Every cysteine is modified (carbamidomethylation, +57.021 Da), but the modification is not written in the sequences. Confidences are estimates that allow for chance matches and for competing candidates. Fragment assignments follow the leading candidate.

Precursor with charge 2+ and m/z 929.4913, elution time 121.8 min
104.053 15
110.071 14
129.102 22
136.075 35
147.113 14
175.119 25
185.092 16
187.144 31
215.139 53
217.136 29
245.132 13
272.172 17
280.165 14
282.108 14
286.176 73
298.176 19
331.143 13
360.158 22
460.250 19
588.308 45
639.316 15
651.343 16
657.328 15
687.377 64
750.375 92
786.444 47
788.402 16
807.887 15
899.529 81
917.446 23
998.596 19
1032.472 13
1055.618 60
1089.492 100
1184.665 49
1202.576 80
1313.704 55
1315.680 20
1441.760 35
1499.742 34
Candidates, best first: none found
Precursor neutral mass: 1856.968 Da

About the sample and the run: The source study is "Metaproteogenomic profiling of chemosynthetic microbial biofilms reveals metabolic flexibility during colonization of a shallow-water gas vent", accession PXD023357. Sample details: organism: microbial mat metagenome (Epsilon- and Gammaproteobacteria); material: filamentous microbial biofilm; setting: shallow-water marine gas vent, about 3 m depth; extract: total protein, Laemmli buffer and urea, in-gel trypsin digest; method: label-free nanoLC-MS/MS, C18, Q Exactive HF, data-dependent acquisition. The protease used was trypsin.